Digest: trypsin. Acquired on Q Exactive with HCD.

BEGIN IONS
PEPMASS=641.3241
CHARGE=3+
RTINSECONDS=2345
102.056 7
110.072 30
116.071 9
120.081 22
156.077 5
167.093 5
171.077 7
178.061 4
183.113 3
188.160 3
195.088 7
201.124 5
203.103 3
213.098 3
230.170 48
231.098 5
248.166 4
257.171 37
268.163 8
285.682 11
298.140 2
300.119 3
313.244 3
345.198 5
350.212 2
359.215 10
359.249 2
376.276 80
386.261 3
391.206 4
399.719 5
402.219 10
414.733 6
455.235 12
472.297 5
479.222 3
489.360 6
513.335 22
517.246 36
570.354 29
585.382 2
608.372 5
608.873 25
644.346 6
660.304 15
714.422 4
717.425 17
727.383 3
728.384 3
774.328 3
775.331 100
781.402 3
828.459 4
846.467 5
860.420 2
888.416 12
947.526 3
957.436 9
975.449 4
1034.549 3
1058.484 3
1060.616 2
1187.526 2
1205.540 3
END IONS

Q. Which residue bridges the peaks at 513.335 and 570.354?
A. The match is glycine (G): gap 57.019, residue mass 57.021.

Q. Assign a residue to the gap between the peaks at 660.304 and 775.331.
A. The difference is 115.027, which corresponds to aspartate (D), residue mass 115.027.

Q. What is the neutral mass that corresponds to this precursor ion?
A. 1920.950 Da; that is (m/z − 1.00728) times 3.

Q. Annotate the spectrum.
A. y1 = 376.276; y2 = 513.335; y2(2+) = 257.171; y3 = 570.354; y3(2+) = 285.682; y4 = 717.425; y4(2+) = 359.215; y5 = 846.467; y7 = 1034.549; b2 = 402.219; b3 = 517.246; b4 = 660.304; b5 = 775.331; b6 = 888.416; b7 = 975.449; b9 = 1205.540; y1-NH3 = 359.249; y5-H2O = 828.459; y5-H2O(2+) = 414.733; b7-H2O = 957.436; b8-H2O = 1058.484; b9-H2O = 1187.526; a6 = 860.420; GH-CO internal = 167.093; IS-H2O internal = 183.113; GH internal = 195.088; IS internal = 201.124; TE-CO internal = 203.103; TE internal = 231.098; imm E = 102.056; imm H = 110.072; imm F = 120.081; cleaved tag = 230.170

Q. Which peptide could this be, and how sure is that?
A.
- [TMT6plex]-GDDE[Methyl]DISTEFGHK[TMT6plex] [fairly confident, 90%]

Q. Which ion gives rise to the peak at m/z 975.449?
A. At m/z 975.449 the ion is b7, which denotes the first 7 residues (GDDEDIS), charge 1+.